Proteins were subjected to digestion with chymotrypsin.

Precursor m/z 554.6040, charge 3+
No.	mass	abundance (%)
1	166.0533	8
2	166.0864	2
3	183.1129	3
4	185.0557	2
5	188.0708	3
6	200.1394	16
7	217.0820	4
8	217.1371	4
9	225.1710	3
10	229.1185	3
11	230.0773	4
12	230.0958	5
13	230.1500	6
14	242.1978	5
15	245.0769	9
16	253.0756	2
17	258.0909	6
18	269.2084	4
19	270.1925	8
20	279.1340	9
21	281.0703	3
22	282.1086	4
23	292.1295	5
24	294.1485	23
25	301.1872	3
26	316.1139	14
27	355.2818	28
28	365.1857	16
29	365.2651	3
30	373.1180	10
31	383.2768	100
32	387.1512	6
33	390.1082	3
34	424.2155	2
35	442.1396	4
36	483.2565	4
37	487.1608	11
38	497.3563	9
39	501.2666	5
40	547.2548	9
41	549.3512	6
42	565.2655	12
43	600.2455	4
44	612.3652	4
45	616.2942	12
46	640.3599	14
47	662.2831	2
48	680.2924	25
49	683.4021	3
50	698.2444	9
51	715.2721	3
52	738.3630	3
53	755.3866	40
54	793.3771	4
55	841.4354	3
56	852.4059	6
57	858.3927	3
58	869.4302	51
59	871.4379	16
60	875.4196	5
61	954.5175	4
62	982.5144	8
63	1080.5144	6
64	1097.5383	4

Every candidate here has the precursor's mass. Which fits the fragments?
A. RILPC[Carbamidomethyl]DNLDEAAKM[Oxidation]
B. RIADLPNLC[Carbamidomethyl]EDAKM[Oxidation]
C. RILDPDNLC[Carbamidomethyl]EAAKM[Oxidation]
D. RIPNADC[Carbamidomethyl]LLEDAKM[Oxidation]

Answer: A, RILPC[Carbamidomethyl]DNLDEAAKM[Oxidation]. The counts of b and y ions that match are 13 for A, 4 for B, 7 for C and 4 for D.

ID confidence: 0.99
Peak assignments: 383.2768 [b3], 869.4302 [b7], 755.3866 [b6], 355.2818 [a3], 680.2924 [y6], 294.1485 [y2], 365.1857 [y3], 200.1394 [AK internal], 316.1139 [DEA internal], 640.3599 [b5], 616.2942 [y6-CH4SO], 565.2655 [y5], 487.1608 [PC[Carbamidomethyl]DN internal], 373.1180 [PC[Carbamidomethyl]D internal], 547.2548 [y5-H2O], 245.0769 [DE internal], 270.1925 [b2], 166.0533 [y1], 982.5144 [b8], 1080.5144 [b9-NH3], 258.0909 [PC[Carbamidomethyl] internal], 387.1512 [DEAA internal], 230.1500 [y2-CH4SO], 852.4059 [b7-NH3], 501.2666 [y5-CH4SO], 242.1978 [a2], 230.0958 [PC[Carbamidomethyl]-CO internal], 600.2455 [PC[Carbamidomethyl]DNL internal], 793.3771 [y7], 612.3652 [a5], 954.5175 [a8], 1097.5383 [b9], 217.0820 [DE-CO internal], 230.0773 [DN internal], 715.2721 [PC[Carbamidomethyl]DNLD internal], 841.4354 [a7], 390.1082 [C[Carbamidomethyl]DN internal], 738.3630 [b6-NH3], 229.1185 [LD internal], 301.1872 [y3-CH4SO], 365.2651 [b3-H2O], 662.2831 [y6-H2O]